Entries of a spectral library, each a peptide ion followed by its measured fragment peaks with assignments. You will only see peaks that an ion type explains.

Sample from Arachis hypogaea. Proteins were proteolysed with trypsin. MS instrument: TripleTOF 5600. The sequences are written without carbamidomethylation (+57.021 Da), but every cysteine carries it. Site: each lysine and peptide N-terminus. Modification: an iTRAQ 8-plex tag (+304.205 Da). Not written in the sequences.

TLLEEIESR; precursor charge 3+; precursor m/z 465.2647
102.057 408 imm E
175.118 733 y1
245.126 346 y2-NH3
262.148 999 y2
305.212 958 cleaved tag
391.199 818 y3
406.258 611 b1
491.352 630 a2
501.333 493 b2-H2O
504.274 428 y4
519.350 978 b2
632.432 385 b3
633.322 550 y5
744.365 372 y6-H2O
762.372 693 y6
ID confidence: 0.99

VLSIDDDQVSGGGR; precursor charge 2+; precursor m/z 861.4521
175.121 42 y1
305.212 60 cleaved tag
404.277 233 b1
517.368 98 b2
532.276 37 y6
604.395 69 b3
643.319 32 y7-NH3
660.340 47 y7
890.393 105 y9
947.521 36 b6
1062.556 65 b7
1118.508 51 y11
1205.532 65 y12
1318.641 135 y13
1416.727 43 b11-NH3
1721.884 999 precursor
ID confidence: 0.99

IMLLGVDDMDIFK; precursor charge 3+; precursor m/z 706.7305
247.075 84 internal DM
305.213 277 cleaved tag
330.131 77 internal VDD
390.309 111 a1
418.300 999 b1
451.315 599 y1
521.332 98 a2
549.336 930 b2
598.381 741 y2
634.435 110 a3
662.429 613 b3
711.466 106 y3
775.497 195 b4
826.510 76 y4
832.520 235 b5
1161.649 124 b8
1407.740 93 b10
ID confidence: 0.99

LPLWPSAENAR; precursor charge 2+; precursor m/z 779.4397
159.092 43 imm W
175.122 38 y1
305.212 163 cleaved tag
360.203 36 y3
390.304 105 a1
418.298 665 b1
628.439 41 b3
727.347 33 y7-NH3
744.360 144 y7
814.512 28 b4
930.428 43 y8
1043.540 35 y9
1140.582 999 y10
1557.877 539 precursor
ID confidence: 0.98